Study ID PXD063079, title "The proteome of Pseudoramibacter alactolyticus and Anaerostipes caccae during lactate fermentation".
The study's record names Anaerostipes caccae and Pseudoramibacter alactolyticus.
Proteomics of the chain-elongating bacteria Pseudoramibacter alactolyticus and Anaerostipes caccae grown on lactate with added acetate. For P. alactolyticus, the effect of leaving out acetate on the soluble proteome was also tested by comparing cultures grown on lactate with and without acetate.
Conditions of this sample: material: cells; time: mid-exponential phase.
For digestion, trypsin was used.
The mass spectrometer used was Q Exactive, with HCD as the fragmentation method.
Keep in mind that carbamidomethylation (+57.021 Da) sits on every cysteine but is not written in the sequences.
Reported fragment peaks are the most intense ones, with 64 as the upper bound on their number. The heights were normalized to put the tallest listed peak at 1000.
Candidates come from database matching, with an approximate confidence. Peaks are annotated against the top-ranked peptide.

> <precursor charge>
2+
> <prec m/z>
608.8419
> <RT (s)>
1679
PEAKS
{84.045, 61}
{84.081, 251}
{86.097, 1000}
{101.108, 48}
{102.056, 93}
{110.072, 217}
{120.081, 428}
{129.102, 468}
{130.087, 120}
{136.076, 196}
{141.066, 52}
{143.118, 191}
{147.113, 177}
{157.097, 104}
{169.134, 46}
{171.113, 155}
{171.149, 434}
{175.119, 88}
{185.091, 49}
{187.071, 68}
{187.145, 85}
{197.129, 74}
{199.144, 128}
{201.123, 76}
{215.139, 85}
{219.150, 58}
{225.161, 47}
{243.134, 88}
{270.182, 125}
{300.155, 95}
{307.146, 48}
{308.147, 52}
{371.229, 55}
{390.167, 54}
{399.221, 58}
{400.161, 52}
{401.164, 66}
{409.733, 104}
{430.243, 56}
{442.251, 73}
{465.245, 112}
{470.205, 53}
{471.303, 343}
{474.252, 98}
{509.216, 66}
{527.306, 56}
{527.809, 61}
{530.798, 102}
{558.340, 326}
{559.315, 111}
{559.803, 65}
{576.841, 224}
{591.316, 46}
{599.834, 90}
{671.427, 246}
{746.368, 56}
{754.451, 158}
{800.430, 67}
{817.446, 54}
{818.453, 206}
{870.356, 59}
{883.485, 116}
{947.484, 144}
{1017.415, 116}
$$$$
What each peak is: y1 +K = 147.113, y4 +PAR = 471.303, y5 +S = 558.340, y6 +L = 671.427, y7 +M(+15.99) = 818.453, y7++ = 409.733, y8 +E = 947.484, y8++ = 474.252, y9++ +L = 530.798, y10++ +G = 559.315, b2 +VG = 157.097, b3 +L = 270.182, b4 +E = 399.221, b7 +M(+15.99)LS = 746.368, y1-NH3 = 130.087, y7-H2O = 800.430, y8-CH4SO++ = 442.251, y8-H2O++ = 465.245, y10-CH4SO++ = 527.306, a2 = 129.102, a4 = 371.229, p-CH4SO++ = 576.841, p-H2O++ = 599.834, int. GL-CO = 143.118, int. GL = 171.113, int. SP = 185.091, int. LS = 201.123, int. LE-CO = 215.139, int. LE = 243.134, int. GLE = 300.155, int. LEM(+15.99) = 390.167, immonium E-H2O = 84.045, immonium K-NH3 = 84.081, immonium L/I = 86.097, immonium K = 101.108, immonium E = 102.056, y10-CH4SO++ isotope = 527.809
Proposed peptide: VGLEM(+15.99)LSPARK (prob. 99%)
Modifications: oxidation on M5
Elemental formula: C52H93N15O16S
Calculated mass: 1215.6645 Da
Explained intensity: 66%
Bonds covered: 8 of 10
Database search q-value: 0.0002
Taxon: Anaerostipes caccae
Precursor neutral mass: 1215.669 Da
Stretches of unproven order: P8-R10